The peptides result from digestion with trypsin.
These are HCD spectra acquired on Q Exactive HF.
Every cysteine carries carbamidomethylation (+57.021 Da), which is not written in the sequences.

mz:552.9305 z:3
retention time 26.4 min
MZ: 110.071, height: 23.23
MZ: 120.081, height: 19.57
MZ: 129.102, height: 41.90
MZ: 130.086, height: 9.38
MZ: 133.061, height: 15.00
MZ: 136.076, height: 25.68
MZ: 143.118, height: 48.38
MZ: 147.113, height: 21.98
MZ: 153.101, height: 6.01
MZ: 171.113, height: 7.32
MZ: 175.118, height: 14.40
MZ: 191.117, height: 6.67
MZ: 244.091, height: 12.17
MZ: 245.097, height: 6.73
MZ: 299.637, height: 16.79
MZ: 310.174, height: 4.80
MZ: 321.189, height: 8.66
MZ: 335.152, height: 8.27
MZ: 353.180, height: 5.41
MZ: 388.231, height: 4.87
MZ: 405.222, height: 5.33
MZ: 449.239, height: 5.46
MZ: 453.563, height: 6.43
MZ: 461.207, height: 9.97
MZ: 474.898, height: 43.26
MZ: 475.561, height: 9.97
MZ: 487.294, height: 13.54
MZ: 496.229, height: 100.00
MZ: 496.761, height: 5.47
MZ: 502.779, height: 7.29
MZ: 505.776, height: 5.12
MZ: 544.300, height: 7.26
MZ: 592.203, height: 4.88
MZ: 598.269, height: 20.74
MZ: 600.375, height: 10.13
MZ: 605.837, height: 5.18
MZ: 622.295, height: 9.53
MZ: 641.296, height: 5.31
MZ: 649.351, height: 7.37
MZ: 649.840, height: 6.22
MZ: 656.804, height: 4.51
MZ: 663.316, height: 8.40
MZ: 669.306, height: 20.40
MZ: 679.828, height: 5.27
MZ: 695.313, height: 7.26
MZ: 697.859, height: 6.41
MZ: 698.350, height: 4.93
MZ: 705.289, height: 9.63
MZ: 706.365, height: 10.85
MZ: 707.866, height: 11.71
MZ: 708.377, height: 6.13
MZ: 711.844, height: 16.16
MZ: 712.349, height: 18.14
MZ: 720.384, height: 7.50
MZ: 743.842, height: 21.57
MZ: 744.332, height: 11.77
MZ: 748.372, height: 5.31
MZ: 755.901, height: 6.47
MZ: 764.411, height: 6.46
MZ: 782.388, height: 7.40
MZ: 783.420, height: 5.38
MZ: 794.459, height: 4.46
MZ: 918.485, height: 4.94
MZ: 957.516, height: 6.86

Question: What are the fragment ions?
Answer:
496.229	y13^3
143.118	a2
110.071	H immonium
743.842	y13^2
598.269	y5
669.306	y6
712.349	y13-64^2 isotope
299.637	y5^2
711.844	y13-64^2
175.118	y1
461.207	y4
705.289	int(PM(+15.99)M(+15.99)AEL)
663.316	y12-64^2
335.152	y6^2
782.388	y7
171.113	b2
695.313	y12^2
153.101	b2-18

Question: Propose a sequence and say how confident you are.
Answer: GLPM(+15.99)M(+15.99)AELLAHGNDR [0.99]